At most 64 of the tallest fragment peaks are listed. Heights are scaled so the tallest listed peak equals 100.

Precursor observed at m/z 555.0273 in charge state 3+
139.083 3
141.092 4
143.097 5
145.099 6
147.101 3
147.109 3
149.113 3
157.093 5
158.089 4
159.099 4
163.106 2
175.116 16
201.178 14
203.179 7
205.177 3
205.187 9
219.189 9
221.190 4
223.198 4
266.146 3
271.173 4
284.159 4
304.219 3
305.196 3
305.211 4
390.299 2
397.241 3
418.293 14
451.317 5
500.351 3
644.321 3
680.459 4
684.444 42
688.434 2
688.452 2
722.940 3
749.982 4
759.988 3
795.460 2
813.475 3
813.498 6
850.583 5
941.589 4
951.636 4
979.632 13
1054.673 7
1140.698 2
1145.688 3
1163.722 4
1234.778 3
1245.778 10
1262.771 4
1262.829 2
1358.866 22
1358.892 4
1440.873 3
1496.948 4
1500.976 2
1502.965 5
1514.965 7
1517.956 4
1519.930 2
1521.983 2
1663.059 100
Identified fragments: 175.12 (y1); 500.35 (y4); 684.44 (y6); 813.48 (y7); 1245.78 (y8); 418.29 (b1); 850.58 (b2); 979.63 (b3); 1163.72 (b5); 1262.77 (b6); 688.43 (b7^2+); 158.09 (y1-NH3); 271.17 (y2-NH3); 795.46 (y7-H2O); 1145.69 (b5-H2O); 1358.87 (b7-NH3); 390.30 (a1); 951.64 (a3); 1663.06 (parent); 266.15 (int. PSV-H2O); 284.16 (int. PSV); 397.24 (int. PSVL); 305.21 (intact tag)
Possible sequences:
1) [+304.2054]-LK[+304.2054]EPSVLLR (0.99)
Calculated monoisotopic mass: 1662.0653 Da
Precursor error: -3.2 ppm
Bonds covered: 7 of 8
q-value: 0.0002
Stretches of unproven order: P4-S5

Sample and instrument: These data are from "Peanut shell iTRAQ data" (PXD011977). Source organism: Arachis hypogaea. Experimental condition: run type: fraction series; material: shell; extract: high-pH reversed-phase peptide fraction; itraq channels: mixed treatment conditions. The peptides come from proteins digested with trypsin. Which instrument? TripleTOF 5600.